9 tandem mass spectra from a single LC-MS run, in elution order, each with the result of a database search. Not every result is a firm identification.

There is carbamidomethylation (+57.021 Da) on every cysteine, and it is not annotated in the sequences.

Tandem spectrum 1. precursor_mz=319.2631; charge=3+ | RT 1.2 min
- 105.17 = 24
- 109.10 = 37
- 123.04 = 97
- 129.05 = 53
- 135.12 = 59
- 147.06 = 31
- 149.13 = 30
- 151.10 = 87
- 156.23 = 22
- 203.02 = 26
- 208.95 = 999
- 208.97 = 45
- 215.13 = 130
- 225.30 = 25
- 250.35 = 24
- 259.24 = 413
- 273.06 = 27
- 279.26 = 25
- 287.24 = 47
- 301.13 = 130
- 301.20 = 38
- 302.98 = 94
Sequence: no peptide assigned

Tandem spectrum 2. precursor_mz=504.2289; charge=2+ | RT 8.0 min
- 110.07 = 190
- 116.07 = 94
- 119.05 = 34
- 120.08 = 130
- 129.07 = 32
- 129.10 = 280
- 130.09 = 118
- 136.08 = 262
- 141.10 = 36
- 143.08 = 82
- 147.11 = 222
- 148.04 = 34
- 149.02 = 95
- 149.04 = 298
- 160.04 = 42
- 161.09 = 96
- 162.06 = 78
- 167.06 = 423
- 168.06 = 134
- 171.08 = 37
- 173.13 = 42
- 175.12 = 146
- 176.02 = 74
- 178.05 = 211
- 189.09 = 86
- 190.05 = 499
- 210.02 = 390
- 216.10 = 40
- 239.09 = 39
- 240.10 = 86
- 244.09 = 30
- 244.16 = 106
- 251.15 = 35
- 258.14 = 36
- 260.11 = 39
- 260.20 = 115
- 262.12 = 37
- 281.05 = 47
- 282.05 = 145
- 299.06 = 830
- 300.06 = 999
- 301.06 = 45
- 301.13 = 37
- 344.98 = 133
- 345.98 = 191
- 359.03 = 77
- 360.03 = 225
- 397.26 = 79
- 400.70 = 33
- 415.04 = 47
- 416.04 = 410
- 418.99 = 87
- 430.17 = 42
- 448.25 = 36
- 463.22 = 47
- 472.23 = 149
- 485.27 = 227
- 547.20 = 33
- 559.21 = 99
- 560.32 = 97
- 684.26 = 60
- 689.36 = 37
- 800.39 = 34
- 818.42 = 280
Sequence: (ac)-M(ox)EEYHLK [probable, 95%]
Molecular formula: C44H66N10O15S
Theoretical neutral mass: 1006.4430 Da
Protein's organism: Dictyostelium discoideum
Peaks accounted for: 147.11 [y1]; 260.20 [y2]; 397.26 [y3]; 560.32 [y4]; 689.36 [y5]; 818.42 [y6]; 190.05 [b1]; 129.10 [y1-18]; 130.09 [y1-17]; 800.39 [y6-18]; 400.70 [y6-18^2]; 547.20 [b4-64]; 684.26 [b5-64]; 162.06 [a1]; 472.23 [precursor-64^2]; 430.17 [int. EYH]; 559.21 [int. EEYH]; 110.07 [immonium H]; 136.08 [immonium Y]

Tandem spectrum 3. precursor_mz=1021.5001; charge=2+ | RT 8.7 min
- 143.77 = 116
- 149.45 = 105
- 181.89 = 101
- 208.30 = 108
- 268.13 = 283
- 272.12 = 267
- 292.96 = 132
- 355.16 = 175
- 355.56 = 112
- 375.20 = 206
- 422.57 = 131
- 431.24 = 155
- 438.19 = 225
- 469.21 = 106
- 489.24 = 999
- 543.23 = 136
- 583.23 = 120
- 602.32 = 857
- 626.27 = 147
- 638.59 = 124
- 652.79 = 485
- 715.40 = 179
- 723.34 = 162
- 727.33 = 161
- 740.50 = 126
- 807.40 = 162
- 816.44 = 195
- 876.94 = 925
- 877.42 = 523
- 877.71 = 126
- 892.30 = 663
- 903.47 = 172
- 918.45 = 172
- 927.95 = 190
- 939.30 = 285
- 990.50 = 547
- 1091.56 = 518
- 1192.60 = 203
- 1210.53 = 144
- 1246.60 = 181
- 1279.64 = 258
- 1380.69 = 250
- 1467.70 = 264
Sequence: STTPSTSTSTTSSTIINNNK [secure, 99%]
Molecular formula: C81H140N24O37
Theoretical neutral mass: 2040.9811 Da
Protein's organism: Dictyostelium discoideum
Peaks accounted for: 375.20 [y3]; 489.24 [y4]; 602.32 [y5]; 715.40 [y6]; 816.44 [y7]; 903.47 [y8]; 990.50 [y9]; 1091.56 [y10]; 1192.60 [y11]; 1279.64 [y12]; 1380.69 [y13]; 1467.70 [y14]; 876.94 [y17^2]; 918.45 [y18-18^2]; 272.12 [b3-18]

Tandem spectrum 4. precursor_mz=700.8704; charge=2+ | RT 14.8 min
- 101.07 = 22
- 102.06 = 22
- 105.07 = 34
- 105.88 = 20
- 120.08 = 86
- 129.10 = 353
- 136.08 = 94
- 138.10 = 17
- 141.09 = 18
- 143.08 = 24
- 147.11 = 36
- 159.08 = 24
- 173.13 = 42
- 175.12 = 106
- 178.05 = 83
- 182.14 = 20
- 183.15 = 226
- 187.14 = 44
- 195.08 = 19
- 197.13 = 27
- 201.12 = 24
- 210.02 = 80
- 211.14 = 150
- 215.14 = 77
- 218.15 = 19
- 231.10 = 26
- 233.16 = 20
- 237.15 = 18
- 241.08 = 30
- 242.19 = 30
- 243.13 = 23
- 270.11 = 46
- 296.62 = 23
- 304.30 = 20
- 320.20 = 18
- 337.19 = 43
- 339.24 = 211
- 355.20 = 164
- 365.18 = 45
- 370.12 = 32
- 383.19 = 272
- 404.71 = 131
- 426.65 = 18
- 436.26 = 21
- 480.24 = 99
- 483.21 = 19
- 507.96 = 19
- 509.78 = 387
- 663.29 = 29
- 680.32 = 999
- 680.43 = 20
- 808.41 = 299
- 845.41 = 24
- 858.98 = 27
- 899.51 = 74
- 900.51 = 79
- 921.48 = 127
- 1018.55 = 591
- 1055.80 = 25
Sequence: (pyro)-QASLPLKPTCFR [probable, 90%]
Molecular formula: C63H101N17O17S
Theoretical neutral mass: 1399.7282 Da
Protein's organism: Dictyostelium discoideum
Peaks accounted for: 175.12 [y1]; 680.32 [y5]; 808.41 [y6]; 404.71 [y6^2]; 1018.55 [y8]; 509.78 [y8^2]; 270.11 [b3]; 383.19 [b4]; 480.24 [b5]; 663.29 [y5-17]; 365.18 [b4-18]; 355.20 [a4]; 173.13 [int. SL-28]; 183.15 [int. LP-28]; 201.12 [int. SL]; 211.14 [int. LP]; 242.19 [int. LK]; 339.24 [int. PLK]; 101.07 [immonium Q]; 120.08 [immonium F]

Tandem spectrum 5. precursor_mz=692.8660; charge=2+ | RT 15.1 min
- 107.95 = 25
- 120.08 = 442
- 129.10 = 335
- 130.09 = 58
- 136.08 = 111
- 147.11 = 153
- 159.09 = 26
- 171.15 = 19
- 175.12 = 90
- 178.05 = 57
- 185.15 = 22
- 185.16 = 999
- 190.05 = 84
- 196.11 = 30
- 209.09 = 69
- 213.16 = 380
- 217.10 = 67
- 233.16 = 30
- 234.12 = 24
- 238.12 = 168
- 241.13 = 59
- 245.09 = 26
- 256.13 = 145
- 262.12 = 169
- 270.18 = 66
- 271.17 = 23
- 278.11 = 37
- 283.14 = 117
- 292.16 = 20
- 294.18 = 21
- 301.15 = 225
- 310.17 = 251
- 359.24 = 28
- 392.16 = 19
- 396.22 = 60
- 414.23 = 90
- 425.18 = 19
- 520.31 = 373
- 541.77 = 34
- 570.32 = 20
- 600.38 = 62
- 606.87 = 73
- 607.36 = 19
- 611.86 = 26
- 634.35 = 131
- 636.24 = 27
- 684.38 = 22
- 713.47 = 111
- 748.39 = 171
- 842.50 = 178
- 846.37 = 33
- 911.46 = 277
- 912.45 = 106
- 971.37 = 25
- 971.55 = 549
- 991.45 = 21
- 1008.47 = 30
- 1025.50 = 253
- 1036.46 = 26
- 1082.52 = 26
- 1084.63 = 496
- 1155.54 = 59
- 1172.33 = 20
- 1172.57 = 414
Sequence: VIFNYNNPIYK [secure, 99%]
Molecular formula: C67H97N15O17
Theoretical neutral mass: 1383.7187 Da
Protein's organism: Dictyostelium discoideum
Peaks accounted for: 147.11 [y1]; 310.17 [y2]; 520.31 [y4]; 634.35 [y5]; 748.39 [y6]; 911.46 [y7]; 1025.50 [y8]; 1172.57 [y9]; 213.16 [b2]; 129.10 [y1-18]; 130.09 [y1-17]; 292.16 [y2-18]; 1008.47 [y8-17]; 1155.54 [y9-17]; 185.16 [a2]; 234.12 [int. FN-28]; 262.12 [int. FN]; 278.11 [int. NY]; 392.16 [int. NYN]; 120.08 [immonium F]; 136.08 [immonium Y]

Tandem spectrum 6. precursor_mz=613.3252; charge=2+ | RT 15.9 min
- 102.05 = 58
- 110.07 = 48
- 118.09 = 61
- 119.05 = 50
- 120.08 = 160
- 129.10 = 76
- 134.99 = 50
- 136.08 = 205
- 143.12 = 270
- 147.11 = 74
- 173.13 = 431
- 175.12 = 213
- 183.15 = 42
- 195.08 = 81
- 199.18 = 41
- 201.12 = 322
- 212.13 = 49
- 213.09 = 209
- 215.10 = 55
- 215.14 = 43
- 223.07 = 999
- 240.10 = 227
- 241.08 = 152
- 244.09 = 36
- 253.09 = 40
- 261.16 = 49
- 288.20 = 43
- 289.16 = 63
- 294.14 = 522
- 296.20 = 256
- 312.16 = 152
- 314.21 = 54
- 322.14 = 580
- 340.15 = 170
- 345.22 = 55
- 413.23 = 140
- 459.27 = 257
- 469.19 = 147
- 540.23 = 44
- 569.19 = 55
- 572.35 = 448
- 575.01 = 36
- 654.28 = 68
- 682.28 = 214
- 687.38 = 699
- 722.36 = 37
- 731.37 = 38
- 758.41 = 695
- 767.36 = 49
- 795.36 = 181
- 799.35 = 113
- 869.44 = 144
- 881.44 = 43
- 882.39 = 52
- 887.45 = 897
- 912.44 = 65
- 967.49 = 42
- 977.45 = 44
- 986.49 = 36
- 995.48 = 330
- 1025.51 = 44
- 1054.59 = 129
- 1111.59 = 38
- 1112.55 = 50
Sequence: LSLLSDHDNIV [probable, 90%]
Molecular formula: C53H88N14O19
Theoretical neutral mass: 1224.6350 Da
Protein's organism: Dictyostelium discoideum
Peaks accounted for: 118.09 [y1]; 799.35 [y7]; 912.44 [y8]; 1025.51 [y9]; 1112.55 [y10]; 201.12 [b2]; 314.21 [b3]; 881.44 [b8]; 995.48 [b9]; 296.20 [b3-18]; 173.13 [a2]; 110.07 [immonium H]

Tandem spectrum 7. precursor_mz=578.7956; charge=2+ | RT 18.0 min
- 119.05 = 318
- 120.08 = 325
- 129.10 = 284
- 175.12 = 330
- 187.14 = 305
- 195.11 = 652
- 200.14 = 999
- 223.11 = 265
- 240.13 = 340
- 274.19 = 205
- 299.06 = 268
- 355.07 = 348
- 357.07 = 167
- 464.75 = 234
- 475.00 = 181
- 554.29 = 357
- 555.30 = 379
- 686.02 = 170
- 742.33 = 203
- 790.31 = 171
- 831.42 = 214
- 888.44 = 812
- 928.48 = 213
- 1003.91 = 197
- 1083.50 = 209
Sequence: unidentified

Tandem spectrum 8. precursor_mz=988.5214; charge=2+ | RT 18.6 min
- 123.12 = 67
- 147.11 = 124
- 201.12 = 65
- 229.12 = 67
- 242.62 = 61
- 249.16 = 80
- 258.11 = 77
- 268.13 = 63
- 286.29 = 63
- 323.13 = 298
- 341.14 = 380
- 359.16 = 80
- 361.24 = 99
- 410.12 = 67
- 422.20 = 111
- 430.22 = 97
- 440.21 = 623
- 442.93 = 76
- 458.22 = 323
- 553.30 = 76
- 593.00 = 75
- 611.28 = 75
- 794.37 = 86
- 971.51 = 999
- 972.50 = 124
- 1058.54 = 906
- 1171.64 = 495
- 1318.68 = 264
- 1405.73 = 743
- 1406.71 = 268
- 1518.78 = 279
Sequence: EGATVISFLSPAQNAETLK [secure, 99%]
Molecular formula: C87H142N22O30
Theoretical neutral mass: 1975.0262 Da
Protein's organism: Dictyostelium discoideum
Peaks accounted for: 147.11 [y1]; 361.24 [y3]; 971.51 [y9]; 1058.54 [y10]; 1171.64 [y11]; 1318.68 [y12]; 1405.73 [y13]; 258.11 [b3]; 359.16 [b4]; 458.22 [b5]; 341.14 [b4-18]; 440.21 [b5-18]; 553.30 [b6-18]; 201.12 [int. TV]; 611.28 [int. PAQNAE]

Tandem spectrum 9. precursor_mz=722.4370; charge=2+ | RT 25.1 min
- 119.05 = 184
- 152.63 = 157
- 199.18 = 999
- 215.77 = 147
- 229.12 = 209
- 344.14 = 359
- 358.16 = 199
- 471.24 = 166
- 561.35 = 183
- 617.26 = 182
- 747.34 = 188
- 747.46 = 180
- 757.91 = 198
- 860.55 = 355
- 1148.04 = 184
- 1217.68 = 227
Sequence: LIDEILSVLSLTK [probable, 90%]
Molecular formula: C66H118N14O21
Theoretical neutral mass: 1442.8596 Da
Protein's organism: Dictyostelium discoideum
Peaks accounted for: 561.35 [y5]; 747.46 [y7]; 860.55 [y8]; 1217.68 [y11]; 471.24 [b4]; 199.18 [a2]; 229.12 [int. ID]; 358.16 [int. IDE]

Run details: Organisms in this study: Dictyostelium discoideum and Salmonella enterica subsp. enterica serovar Typhimurium str. 14028S. Sample details: fraction: gel slice 1. Peptides were produced with trypsin as the protease. The mass spectrometer used was Q Exactive, with HCD as the fragmentation method.